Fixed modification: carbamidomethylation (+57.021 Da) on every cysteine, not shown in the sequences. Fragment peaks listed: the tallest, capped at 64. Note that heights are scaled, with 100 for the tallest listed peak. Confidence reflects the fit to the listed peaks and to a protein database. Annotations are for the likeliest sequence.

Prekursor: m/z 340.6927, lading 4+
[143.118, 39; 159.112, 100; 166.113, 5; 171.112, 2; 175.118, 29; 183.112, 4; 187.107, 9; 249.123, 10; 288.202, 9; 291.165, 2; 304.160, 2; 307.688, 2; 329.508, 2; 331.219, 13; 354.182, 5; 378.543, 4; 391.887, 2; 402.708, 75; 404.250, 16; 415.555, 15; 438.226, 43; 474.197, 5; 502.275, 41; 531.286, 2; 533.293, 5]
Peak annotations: y1+ 175.118; y2+ 331.219; y2++ 166.113; y6++ 354.182; y7++ 402.708; y8++ 438.226; y9++ 502.275; y11+++ 391.887; b2+ 187.107; a2+ 159.112; internal-VA-CO 143.118; internal-VA 171.112; internal-PGFGD 474.197
ID: SVAVKAPGFGDRR (99%)
Modified residues: none
Chemical formula: C59H98N20O17
Monoisotopic mass: 1358.7419 Da
Intensity explained: 83%
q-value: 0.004

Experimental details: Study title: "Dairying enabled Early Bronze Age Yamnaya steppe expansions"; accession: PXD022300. Sample details: organism: Homo sapiens; material: dental calculus (ancient). The digestion used trypsin. The spectra were recorded on Q Exactive HF.